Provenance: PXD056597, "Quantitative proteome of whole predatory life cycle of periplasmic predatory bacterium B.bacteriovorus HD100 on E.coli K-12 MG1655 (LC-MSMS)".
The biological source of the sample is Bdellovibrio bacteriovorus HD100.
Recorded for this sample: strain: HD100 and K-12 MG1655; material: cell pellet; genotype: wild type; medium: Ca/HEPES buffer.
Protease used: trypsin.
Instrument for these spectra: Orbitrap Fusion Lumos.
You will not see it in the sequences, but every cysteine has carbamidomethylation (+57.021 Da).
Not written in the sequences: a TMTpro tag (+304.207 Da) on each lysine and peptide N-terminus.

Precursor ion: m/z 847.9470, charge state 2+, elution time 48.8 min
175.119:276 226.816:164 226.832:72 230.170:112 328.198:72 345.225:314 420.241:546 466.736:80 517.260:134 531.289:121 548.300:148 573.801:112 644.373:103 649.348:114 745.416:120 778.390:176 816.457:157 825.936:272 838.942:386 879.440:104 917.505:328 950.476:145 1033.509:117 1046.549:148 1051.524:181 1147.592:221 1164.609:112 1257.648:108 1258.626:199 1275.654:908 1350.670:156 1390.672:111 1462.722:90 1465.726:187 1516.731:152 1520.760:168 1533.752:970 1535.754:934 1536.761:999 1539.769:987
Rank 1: DQTETATLGEAVR (confident)
PTMs: only the fixed ones; Formula: C64[13C]7H120N18[15N]2O27; Mass error: -0.8 ppm; Backbone bonds with an ion: 10 of 12; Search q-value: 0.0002; Protein's organism: Bdellovibrio bacteriovorus; Observed mass: 1693.879 Da; Order taken from the database: G9-E10, A11-V12
Peak labels:
- y12+, 1275.654
- b1+, 420.241
- precursor-H2O++, 838.942
- y9+, 917.505
- y3+, 345.225
- y1+, 175.119
- y11+, 1147.592
- y12-NH3+, 1258.626
- b7+, 1051.524
- b4+, 778.390
- y8+, 816.457
- b10+, 1350.670
- y10+, 1046.549
- b2+, 548.300
- b6+, 950.476
- y5+, 531.289
- y7+, 745.416
- b7-H2O+, 1033.509
- b3+, 649.348
- b8+, 1164.609
- y12-H2O+, 1257.648
- b5+, 879.440
- y6+, 644.373
- y3-NH3+, 328.198